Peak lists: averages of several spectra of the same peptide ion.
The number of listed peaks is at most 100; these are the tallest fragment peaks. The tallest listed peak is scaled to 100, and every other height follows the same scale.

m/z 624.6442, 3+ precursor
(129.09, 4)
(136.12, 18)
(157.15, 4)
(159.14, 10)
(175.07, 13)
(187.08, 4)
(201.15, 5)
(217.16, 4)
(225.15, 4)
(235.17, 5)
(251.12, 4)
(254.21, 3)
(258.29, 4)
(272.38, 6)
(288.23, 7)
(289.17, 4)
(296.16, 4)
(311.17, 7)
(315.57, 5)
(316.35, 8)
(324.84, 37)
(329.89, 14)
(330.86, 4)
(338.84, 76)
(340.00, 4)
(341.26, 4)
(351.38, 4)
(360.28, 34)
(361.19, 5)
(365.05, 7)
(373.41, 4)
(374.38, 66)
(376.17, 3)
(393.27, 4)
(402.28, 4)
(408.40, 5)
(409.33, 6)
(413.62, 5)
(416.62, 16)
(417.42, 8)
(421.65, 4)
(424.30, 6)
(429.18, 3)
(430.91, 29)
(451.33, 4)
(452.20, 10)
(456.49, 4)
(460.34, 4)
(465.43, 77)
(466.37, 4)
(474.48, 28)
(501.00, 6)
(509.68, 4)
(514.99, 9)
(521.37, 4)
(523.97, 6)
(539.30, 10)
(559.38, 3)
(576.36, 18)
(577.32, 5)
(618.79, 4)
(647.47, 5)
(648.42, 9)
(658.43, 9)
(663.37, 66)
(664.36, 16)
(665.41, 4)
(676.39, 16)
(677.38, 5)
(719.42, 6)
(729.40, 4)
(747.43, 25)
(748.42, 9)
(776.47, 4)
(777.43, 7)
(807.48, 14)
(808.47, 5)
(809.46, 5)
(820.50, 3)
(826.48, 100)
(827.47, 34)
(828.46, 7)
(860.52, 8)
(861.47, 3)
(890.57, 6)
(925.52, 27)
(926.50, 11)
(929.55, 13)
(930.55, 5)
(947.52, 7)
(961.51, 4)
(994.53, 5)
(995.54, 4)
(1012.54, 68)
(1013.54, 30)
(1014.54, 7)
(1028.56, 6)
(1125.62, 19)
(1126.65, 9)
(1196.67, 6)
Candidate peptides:
- SGGHISHALSVYSC(cam)QLR - 99%
Ions assigned:
y1: 175.07
y2: 288.23
y4: 576.36
y5: 663.37
y6: 826.48
y7: 925.52
y8: 1012.54
y9: 1125.62
y10: 1196.67
b5: 452.20
b6: 539.30
b7: 676.39
b7 2+: 338.84
b8: 747.43
b8 2+: 374.38
b9: 860.52
b9 2+: 430.91
b10: 947.52
b10 2+: 474.48
b11 2+: 523.97
y1-H2O: 157.15
y6-NH3: 809.46
b7-H2O 2+: 329.89
b10-H2O: 929.55
b10-H2O 2+: 465.43
b11-H2O: 1028.56
b11-H2O 2+: 514.99
a7: 648.42
b7-H2O or y11-H2O 2+: 658.43
immonium Y: 136.12
y4 M+1: 577.32
y5 M+1: 664.36
b7 M+1: 677.38
b8 M+1: 748.42
y6 M+1: 827.47
b9 M+1: 861.47
y7 M+1: 926.50
b10-H2O M+1: 930.55
y8 M+1: 1013.54
y9 M+1: 1126.65

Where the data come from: The analysed material came from Zea mays. Peptides were fragmented with HCD. Fragment tolerance: 0.5 m/z.